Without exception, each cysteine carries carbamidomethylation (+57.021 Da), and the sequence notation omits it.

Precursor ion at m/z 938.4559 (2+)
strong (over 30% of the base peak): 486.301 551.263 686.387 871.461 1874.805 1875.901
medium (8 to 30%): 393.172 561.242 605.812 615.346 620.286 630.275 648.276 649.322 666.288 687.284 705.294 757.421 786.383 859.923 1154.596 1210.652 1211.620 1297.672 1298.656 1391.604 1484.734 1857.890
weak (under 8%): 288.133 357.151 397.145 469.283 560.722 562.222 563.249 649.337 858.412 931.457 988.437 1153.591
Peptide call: GTFSWSGPGQNAAEPTLR (prob. 99%)
Modifications: none
Error: +3.3 ppm
Share of listed intensity explained: 59%
Bonds covered: 9 of 17
Protein match: ATP-binding cassette transporter abc2 (abc2, Q10185)
Location: 598-615
Measured neutral mass: 1874.897 Da
Fragment assignments: y4 = 486.301, y5 = 615.346, y6 = 686.387, y7 = 757.421, y8 = 871.461, y11 = 1153.591, y12²⁺ = 605.812, y13 = 1297.672, y13²⁺ = 649.322, b4 = 393.172, b6 = 666.288, y4-NH3 = 469.283, b3-H2O = 288.133, b5-H2O = 561.242, b6-H2O = 648.276, b7-H2O = 705.294, precursor = 1875.901

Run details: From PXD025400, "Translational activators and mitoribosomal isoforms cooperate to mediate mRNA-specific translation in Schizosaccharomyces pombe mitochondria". Source organism: Schizosaccharomyces pombe 927. Experimental condition: material: mitochondria; extract: anti-cMyc immunoprecipitate. Cleavage enzyme: trypsin. Instrument | timsTOF Pro.